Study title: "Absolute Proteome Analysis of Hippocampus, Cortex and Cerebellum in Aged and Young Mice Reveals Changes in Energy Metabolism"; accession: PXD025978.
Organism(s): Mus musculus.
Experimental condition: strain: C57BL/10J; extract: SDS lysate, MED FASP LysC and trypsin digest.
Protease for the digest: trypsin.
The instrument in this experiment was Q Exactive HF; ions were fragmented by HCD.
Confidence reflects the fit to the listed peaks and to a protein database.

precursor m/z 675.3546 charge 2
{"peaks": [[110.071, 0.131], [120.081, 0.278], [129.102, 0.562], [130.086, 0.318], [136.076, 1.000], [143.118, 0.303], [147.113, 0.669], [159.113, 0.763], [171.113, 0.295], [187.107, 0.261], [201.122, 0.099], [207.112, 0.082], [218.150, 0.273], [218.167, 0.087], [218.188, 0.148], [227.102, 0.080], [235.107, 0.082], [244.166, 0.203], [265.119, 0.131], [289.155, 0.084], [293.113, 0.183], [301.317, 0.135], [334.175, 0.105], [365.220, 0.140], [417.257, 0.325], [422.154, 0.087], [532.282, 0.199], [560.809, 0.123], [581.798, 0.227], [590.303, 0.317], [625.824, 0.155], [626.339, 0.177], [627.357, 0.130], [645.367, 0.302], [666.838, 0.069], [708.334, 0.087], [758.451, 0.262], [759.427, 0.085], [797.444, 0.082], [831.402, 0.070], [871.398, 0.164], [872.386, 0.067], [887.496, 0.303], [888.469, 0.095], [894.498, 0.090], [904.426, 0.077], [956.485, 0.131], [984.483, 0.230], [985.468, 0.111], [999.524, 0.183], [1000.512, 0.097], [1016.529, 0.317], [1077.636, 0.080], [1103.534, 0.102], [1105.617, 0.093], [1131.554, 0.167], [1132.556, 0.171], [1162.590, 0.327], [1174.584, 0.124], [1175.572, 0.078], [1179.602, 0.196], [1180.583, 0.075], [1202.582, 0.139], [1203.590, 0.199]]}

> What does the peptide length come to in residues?
A total of 11 residues.

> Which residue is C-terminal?
Lysine, symbol K.

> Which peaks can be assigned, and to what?
136.076 [imm Y], 147.113 [y1], 129.102 [y1-H2O], 417.257 [y3], 130.086 [y1-NH3], 590.303 [y9²⁺], 1016.529 [y8], 887.496 [y7], 143.118 [a2], 645.367 [y5], 171.113 [b2], 758.451 [y6], 581.798 [y9-NH3²⁺], 1203.590 [b10], 532.282 [y4], 1179.602 [y9], 293.113 [internal YE], 625.824 [y10²⁺], 265.119 [internal YE-CO], 627.357 [y5-H2O], 334.175 [b3], 422.154 [internal YEE], 235.107 [internal AY], 207.112 [internal AY-CO], 666.838 [precursor-NH3²⁺]

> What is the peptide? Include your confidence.
VAYEELLDNRK [firm]

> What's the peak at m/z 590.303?
The ion y9²⁺ accounts for m/z 590.303: the last 9 residues (YEELLDNRK), charge 2+.

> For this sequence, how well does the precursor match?
A theoretical m/z of 675.3566 puts the error at -3.0 ppm.

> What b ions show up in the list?
b2, b3 and b10.